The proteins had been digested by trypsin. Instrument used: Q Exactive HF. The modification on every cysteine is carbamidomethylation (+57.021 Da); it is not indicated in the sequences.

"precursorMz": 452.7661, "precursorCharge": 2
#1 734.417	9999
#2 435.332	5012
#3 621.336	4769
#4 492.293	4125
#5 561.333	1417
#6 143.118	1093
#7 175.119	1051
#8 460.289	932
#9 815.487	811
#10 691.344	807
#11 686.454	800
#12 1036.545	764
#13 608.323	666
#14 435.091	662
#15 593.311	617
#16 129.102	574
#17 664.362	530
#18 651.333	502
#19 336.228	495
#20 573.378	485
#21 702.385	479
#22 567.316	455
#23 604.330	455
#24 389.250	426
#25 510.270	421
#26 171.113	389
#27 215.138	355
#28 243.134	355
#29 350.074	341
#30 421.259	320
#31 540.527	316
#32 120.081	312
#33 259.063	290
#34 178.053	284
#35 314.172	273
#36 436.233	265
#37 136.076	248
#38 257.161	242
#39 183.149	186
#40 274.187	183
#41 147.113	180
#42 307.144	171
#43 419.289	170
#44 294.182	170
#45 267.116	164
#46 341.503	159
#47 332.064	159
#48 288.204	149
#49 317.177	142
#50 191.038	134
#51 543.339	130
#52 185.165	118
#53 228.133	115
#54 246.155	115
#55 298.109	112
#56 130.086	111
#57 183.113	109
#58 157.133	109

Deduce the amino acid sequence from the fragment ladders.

Precursor neutral mass is 903.518 Da (m/z 452.7661, charge state 2+).

Reading from the C-terminal end, the y series starts at water plus a proton (19.018):
y1 175.119: +156.101 = R
y2 274.187: +99.068 = V
y3 421.259: +147.072 = F
y4 492.293: +71.034 = A
y5 621.336: +129.043 = E
y6 734.417: +113.081 = L/I
End of the y ladder to MH+: 170.11 = maybe A + V, or G + L/I; order not shown

So far the sequence reads {170.11}LEAFVR, with masses in place of the unread parts. L is written for L/I.

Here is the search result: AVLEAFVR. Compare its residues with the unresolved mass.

- AV: calculated 170.106, observed 170.11
Total: 903.518 Da calculated, 903.518 Da from the precursor.

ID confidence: 0.99
Annotated peaks:
120.08,F immonium
143.12,a2
171.11,b2
175.12,y1
215.14,int. LE-CO
243.13,int. LE
257.16,y2-NH3
274.19,y2
314.17,int. LEA
421.26,y3
492.29,y4
621.34,y5
734.42,y6